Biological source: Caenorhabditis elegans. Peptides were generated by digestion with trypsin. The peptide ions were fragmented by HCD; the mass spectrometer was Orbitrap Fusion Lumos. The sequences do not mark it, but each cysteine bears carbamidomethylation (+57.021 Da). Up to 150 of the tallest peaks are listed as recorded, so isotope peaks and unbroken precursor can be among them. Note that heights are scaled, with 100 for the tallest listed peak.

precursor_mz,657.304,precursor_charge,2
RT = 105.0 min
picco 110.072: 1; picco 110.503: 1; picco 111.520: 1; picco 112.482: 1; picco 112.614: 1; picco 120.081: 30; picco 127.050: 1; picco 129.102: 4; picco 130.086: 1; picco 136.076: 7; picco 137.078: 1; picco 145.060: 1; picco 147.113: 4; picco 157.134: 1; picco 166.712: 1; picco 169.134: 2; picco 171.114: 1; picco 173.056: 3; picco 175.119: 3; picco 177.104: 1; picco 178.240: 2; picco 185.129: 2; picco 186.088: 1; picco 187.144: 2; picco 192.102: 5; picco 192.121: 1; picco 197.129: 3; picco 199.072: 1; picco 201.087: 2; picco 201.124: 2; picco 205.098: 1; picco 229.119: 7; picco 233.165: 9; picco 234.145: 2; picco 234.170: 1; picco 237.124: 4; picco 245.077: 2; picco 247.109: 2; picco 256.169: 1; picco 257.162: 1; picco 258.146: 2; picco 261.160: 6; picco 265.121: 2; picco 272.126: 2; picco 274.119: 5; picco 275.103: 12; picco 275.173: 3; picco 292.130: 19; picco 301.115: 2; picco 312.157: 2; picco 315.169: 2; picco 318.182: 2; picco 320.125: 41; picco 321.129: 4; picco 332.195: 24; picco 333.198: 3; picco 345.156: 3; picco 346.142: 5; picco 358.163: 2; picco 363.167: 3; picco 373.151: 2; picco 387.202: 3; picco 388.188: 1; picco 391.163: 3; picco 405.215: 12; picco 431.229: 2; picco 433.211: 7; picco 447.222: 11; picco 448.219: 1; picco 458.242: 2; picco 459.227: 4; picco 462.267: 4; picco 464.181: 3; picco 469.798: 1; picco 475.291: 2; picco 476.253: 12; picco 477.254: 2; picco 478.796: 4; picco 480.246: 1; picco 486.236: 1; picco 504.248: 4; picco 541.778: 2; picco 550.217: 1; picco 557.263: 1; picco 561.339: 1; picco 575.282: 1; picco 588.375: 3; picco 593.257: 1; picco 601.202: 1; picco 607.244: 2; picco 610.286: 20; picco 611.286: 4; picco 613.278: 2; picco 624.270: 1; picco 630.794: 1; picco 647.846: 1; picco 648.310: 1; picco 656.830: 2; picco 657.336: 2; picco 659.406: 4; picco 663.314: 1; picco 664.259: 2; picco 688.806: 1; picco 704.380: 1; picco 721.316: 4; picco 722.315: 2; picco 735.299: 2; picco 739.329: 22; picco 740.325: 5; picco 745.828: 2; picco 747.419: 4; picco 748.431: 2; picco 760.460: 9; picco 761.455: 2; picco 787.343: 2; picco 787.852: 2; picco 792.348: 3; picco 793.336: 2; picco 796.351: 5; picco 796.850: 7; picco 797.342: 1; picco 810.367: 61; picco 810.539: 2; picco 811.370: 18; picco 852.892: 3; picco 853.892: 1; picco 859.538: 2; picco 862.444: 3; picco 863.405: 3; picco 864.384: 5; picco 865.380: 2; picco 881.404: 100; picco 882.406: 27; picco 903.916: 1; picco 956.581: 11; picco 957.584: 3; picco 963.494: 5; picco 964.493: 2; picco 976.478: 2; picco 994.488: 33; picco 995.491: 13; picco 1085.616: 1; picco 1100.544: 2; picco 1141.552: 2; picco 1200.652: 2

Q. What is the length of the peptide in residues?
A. Peptide length = 12 residues.

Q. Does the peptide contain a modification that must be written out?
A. Yes, the peptide carries deamidation on N1.

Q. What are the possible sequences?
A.
#1 N[+0.9840]GFLAAEYDGQK 0.99

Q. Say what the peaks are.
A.
  120.081 immonium F
  129.102 y1-H2O
  130.086 y1-NH3
  136.076 immonium Y
  137.078 immonium Y isotope
  145.060 a2
  147.113 y1
  157.134 int(LA-CO)
  173.056 b2
  177.104 int(GF-CO)
  185.129 int(LA)
  186.088 int(GQ)
  201.087 int(AE)
  205.098 int(GF)
  233.165 int(FL-CO)
  234.170 int(FL-CO) isotope
  256.169 int(LAA)
  257.162 y2-H2O
  258.146 y2-NH3
  261.160 int(FL)
  272.126 int(AAE)
  275.173 y2
  292.130 a3
  301.115 int(DGQ)
  315.169 y3-NH3
  318.182 int(GFL)
  320.125 b3
  321.129 b3 isotope
  332.195 y3
  333.198 y3 isotope
  405.215 a4
  433.211 b4
  447.222 y4
  464.181 int(YDGQ)
  476.253 a5
  477.254 a5 isotope
  486.236 b5-H2O
  504.248 b5
  575.282 b6
  593.257 y5-NH3
  610.286 y5
  611.286 y5 isotope
  721.316 y6-H2O
  722.315 y6-H2O isotope
  739.329 y6
  792.348 y7-H2O
  793.336 y7-NH3
  810.367 y7
  811.370 y7 isotope
  864.384 y8-NH3
  881.404 y8
  882.406 y8 isotope
  976.478 y9-H2O
  994.488 y9
  995.491 y9 isotope
  1141.552 y10

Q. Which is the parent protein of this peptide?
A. C-type LECtin (clec-63, O45444), residues 298 to 309.